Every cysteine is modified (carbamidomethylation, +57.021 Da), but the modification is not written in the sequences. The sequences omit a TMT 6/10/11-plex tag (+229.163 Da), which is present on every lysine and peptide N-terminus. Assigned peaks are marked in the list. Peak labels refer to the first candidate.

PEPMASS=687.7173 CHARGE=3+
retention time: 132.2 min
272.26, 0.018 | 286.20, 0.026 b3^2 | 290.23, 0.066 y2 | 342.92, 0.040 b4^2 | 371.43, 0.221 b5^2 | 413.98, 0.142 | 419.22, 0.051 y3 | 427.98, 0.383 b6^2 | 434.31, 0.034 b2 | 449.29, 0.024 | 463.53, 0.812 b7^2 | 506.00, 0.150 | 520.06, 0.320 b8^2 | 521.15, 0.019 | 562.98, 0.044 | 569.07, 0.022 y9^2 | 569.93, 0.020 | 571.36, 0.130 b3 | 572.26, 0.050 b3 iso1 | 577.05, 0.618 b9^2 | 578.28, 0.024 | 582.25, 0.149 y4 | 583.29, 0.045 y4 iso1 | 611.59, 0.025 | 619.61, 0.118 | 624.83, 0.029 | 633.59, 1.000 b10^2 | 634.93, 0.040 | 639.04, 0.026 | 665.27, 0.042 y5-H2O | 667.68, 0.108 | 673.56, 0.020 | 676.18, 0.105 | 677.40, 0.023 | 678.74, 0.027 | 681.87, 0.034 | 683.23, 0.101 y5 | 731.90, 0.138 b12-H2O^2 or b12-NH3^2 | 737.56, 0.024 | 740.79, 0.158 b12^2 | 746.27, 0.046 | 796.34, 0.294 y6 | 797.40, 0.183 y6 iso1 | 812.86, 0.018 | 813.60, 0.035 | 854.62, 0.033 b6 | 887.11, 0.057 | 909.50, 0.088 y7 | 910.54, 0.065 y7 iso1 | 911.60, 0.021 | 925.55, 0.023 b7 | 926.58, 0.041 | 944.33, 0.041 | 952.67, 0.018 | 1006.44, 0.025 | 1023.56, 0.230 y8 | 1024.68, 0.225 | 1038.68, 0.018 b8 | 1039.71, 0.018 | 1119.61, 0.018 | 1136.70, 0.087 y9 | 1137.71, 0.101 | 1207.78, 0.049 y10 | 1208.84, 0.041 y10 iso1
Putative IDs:
1. FGHLGLAINLITYEDR (confident)
Chemical formula: C92[13C]4H150N23[15N]O26 | Calculated mass: 2060.1258 Da | Precursor error: +2.1 ppm | From protein: DEAD-box ATP-dependent RNA helicase 6 (PAPYR_4172, A0ABQ8UKN7) | Organism: Paratrimastix pyriformis | Order not shown by the fragments: F1-G2, D15-R16

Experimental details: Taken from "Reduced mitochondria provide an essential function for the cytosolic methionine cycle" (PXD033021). Source species: Paratrimastix pyriformis. Conditions of this sample: material: cells; tmt channels: differential centrifugation subcellular fractions (LOPIT). Digestion was done with trypsin. The spectra come from Orbitrap Fusion, and fragmentation was by CID. Low-resolution MS/MS; allow 0.5 m/z on fragment masses.